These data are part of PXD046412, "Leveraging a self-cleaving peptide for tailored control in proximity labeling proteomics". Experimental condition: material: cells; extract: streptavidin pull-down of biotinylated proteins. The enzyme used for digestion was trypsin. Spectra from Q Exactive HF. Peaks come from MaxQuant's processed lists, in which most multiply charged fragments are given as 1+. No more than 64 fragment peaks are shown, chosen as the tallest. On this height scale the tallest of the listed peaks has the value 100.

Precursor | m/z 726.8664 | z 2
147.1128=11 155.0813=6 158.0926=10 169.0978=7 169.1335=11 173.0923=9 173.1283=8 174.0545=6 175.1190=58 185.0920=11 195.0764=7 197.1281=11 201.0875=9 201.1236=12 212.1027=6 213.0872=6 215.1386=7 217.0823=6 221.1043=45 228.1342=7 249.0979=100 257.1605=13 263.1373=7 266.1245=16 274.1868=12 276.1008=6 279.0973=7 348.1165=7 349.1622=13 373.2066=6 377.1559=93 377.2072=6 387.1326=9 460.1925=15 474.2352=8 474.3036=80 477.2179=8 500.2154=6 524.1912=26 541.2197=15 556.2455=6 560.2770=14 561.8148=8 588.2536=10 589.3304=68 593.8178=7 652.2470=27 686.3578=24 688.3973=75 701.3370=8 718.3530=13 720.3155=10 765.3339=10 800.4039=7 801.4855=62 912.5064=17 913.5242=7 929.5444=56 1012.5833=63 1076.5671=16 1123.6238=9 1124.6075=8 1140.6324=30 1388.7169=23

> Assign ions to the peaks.
249.0979 = b2 | 377.1559 = b3 | 474.3036 = y4 | 688.3973 = y6 | 589.3304 = y5 | 1012.5833 = y9-CH4SO | 801.4855 = y7 | 175.1190 = y1 | 929.5444 = y8 | 221.1043 = a2 | 1140.6324 = y10-CH4SO | 652.2470 = b5 | 524.1912 = b4 | 912.5064 = y8-NH3 | 266.1245 = internal HQ | 1076.5671 = y9 | 541.2197 = internal HQM(+15.99)Q | 460.1925 = b4-CH4SO | 718.3530 = precursor-NH3²⁺ | 349.1622 = a3 | 257.1605 = y2-NH3 | 201.1236 = internal SI | 274.1868 = y2 | 588.2536 = b5-CH4SO | 158.0926 = y1-NH3 | 765.3339 = b6 | 173.1283 = internal SI-CO | 701.3370 = b6-CH4SO | 800.4039 = b7-CH4SO | 593.8178 = y10-H2O²⁺ | 276.1008 = internal QM(+15.99)

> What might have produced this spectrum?
(-17.03)-QHQM(+15.99)QLVDSIVR
Certainty: secure, 99%

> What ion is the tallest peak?
At m/z 249.0979 the ion is b2, which denotes the first 2 residues (QH), charge 1+.

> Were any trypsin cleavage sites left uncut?
None present.